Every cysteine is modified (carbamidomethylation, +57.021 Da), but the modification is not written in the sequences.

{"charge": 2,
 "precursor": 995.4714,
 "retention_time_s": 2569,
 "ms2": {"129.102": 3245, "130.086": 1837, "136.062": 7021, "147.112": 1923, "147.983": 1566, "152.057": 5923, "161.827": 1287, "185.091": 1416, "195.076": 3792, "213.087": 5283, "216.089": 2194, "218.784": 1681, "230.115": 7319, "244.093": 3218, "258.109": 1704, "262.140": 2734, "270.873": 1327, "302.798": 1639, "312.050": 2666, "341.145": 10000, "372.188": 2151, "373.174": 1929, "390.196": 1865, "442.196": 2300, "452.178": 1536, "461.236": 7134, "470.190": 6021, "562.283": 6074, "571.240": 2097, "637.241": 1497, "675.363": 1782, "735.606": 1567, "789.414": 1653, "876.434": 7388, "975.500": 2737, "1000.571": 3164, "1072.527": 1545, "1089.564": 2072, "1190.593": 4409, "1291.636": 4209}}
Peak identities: y1-H2O at 129.102, y1-NH3 at 130.086, y1 at 147.112, b2-NH3 at 213.087, b2 at 230.115, int DQ at 244.093, int QE at 258.109, y2 at 262.140, int QPD at 341.145, y3-H2O at 372.188, y3-NH3 at 373.174, y3 at 390.196, b4 at 442.196, y4 at 461.236, int PDQE at 470.190, y5 at 562.283, y6 at 675.363, y7 at 789.414, y8 at 876.434, y9 at 975.500, y10-NH3 at 1072.527, y10 at 1089.564, y11 at 1190.593, y12 at 1291.636
Candidates, best first:
1. TQPDQETTNVSNLTAQDK: 0.99
Formula: C80H132N24O35 | Monoisotopic mass: 1988.9287 Da | Mass error: -0.2 ppm | Matched intensity: 69% | Species: Proteus mirabilis | Neutral mass: 1988.928 Da

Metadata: Species in the dataset: Candida albicans and Proteus mirabilis HI4320. Experimental condition: strain: HI4320; medium: KBM cell culture medium; treatment: none (unconditioned medium); time: 5 h. Protein digestion was performed with trypsin. Instrument | Q Exactive HF.